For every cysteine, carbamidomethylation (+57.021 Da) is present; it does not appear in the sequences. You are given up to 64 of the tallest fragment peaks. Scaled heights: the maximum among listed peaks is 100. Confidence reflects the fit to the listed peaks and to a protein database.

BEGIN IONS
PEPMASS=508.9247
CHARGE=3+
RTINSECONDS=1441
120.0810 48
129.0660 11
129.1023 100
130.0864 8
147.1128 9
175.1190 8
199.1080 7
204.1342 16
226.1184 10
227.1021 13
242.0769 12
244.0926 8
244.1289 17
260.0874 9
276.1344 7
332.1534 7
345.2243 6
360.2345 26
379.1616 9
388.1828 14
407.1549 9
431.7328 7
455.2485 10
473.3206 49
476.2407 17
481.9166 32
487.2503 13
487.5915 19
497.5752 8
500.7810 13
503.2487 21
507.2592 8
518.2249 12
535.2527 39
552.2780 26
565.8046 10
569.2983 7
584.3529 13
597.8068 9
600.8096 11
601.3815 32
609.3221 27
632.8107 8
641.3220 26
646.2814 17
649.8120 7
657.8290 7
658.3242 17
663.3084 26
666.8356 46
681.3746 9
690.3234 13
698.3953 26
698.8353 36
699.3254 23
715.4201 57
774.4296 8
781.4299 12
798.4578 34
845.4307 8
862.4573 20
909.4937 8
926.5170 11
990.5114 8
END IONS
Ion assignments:
imm. F 120.0810
y1-H2O+ 129.1023
y1-NH3+ 130.0864
y1+ 147.1128
y2+ 204.1342
b2-H2O+ 226.1184
b2-NH3+ 227.1021
int(DSG-H2O) 242.0769
b2+ 244.1289
int(DSG) 260.0874
int(FQ) 276.1344
y3+ 360.2345
b4+ 388.1828
int(DSGF) 407.1549
y7++ 431.7328
y4+ 473.3206
y8-NH3++ 487.2503
p-CH4SO+++ 487.5915
p-NH3+++ 503.2487
a5+ 507.2592
b5-NH3+ 518.2249
b5+ 535.2527
y10-CH4SO++ 565.8046
y9++ 569.2983
y5-NH3+ 584.3529
y10++ 597.8068
y5+ 601.3815
y11-CH4SO++ 609.3221
y11-NH3++ 632.8107
y11++ 641.3220
b6-NH3+ 646.2814
b6+ 663.3084
y12-CH4SO++ 666.8356
y12-NH3++ 690.3234
y6-NH3+ 698.3953
y12++ 698.8353
y6+ 715.4201
y7-CH4SO+ 798.4578
y7-NH3+ 845.4307
y7+ 862.4573
y8-CH4SO+ 926.5170
y8+ 990.5114
Top candidate: KDSGFQM[Oxidation]NQLRGK, firm, 99%
Modified residues: oxidation on M7 | Formula: C63H105N21O21S | Calculated mass: 1523.7515 Da | Precursor mass error: +0.5 ppm | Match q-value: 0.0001 | Protein's organism: Homo sapiens | Observed mass: 1523.752 Da

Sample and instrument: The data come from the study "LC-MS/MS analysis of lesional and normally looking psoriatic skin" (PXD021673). The sample material stems from Homo sapiens. The peptides result from digestion with trypsin. The peptide ions were fragmented by HCD; the mass spectrometer was Q Exactive.